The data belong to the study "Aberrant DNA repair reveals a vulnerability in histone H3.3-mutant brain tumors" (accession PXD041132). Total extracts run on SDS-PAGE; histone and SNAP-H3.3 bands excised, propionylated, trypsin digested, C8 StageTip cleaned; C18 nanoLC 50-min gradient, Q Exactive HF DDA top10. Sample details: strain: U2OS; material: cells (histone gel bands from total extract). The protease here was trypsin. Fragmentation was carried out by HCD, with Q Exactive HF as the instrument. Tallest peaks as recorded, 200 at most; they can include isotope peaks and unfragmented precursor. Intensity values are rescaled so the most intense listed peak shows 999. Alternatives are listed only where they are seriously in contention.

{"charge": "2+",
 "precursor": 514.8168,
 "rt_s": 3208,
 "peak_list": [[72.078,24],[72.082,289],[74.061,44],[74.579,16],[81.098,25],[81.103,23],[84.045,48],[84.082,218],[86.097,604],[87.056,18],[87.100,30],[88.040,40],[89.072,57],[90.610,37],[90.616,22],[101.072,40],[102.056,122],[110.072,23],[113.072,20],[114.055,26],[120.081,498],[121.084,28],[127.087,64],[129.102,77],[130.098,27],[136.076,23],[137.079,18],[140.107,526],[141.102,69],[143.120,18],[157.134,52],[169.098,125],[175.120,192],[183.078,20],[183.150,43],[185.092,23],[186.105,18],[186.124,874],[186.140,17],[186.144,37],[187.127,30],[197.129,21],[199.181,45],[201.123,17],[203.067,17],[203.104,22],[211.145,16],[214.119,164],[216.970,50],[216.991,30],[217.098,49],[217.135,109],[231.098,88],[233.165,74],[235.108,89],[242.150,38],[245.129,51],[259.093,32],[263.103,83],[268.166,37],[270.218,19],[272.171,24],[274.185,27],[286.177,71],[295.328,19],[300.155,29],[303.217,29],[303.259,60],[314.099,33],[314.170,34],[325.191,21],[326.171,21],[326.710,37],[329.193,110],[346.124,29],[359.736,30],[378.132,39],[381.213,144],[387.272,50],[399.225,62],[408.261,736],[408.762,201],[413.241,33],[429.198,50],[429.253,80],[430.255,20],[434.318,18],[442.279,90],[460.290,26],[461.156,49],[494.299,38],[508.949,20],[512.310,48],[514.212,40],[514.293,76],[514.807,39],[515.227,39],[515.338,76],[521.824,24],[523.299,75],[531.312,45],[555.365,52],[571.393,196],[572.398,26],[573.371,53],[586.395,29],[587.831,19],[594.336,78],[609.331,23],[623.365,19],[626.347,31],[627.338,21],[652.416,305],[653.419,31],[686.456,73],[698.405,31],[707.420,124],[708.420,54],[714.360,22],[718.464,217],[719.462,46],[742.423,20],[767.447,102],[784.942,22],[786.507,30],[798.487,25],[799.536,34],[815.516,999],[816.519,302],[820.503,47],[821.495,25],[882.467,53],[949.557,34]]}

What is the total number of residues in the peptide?
Residues: 8.

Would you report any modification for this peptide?
Yes, modified as follows: propionylation on K5.

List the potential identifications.
NVPFK[Propionyl]IVR (90%)

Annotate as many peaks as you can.
72.082: V immonium
86.097: L/I immonium
87.056: a1
87.100: L/I immonium 13C
120.081: F immonium
121.084: F immonium 13C
175.120: y1
186.124: a2
187.127: a2 13C
197.129: internal VP
214.119: b2
217.135: internal PF-CO
245.129: internal PF
274.185: y2
359.736: y5++
387.272: y3
408.261: y6++
408.762: y6++ 13C
429.253: internal PFK[Propionyl]
430.255: internal PFK[Propionyl] 13C
571.393: y4
572.398: y4 13C
718.464: y5
719.462: y5 13C
798.487: y6-NH3
815.516: y6
816.519: y6 13C